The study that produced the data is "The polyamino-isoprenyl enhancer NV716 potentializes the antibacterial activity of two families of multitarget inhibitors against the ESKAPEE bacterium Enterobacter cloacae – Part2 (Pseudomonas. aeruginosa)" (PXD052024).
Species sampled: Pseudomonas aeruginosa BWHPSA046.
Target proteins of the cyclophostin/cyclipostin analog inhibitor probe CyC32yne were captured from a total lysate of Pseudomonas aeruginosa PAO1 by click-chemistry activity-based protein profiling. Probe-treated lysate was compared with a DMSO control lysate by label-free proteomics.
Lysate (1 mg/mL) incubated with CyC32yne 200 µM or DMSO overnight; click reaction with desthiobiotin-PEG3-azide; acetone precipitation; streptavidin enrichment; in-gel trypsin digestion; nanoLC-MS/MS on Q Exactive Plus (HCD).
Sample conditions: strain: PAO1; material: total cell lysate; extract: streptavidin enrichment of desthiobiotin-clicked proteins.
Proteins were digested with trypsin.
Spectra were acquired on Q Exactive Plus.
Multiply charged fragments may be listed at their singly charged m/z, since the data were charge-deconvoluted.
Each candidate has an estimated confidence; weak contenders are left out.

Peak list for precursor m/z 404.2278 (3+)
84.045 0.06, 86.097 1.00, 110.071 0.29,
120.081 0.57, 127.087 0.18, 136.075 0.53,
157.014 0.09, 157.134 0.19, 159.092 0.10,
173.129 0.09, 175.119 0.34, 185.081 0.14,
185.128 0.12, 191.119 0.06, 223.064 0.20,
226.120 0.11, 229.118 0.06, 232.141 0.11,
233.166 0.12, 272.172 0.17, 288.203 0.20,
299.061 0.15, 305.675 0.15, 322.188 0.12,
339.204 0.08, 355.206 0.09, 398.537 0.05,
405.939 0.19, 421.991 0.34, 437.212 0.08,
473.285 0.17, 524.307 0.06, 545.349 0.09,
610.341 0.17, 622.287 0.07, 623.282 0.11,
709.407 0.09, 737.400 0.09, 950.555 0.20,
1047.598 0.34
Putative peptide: YPGALVHGLAGR
Reliability: 99%
Modifications: none | Molecular formula: C55H87N17O14 | Explained intensity: 55% | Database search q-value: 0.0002 | Neutral mass: 1209.662 Da
Fragment assignments: L/I immonium (86.097), H immonium (110.071), Y immonium (136.075), int(AL-CO) (157.134), y1 (175.119), int(AL) (185.128), int(PGA) (226.120), y2 (232.141), y6++ (305.675), int(PGAL) (339.204), y7++ (355.206), y5 (473.285), y11++ (524.307), y6 (610.341), y7 (709.407), y10 (950.555), y11 (1047.598)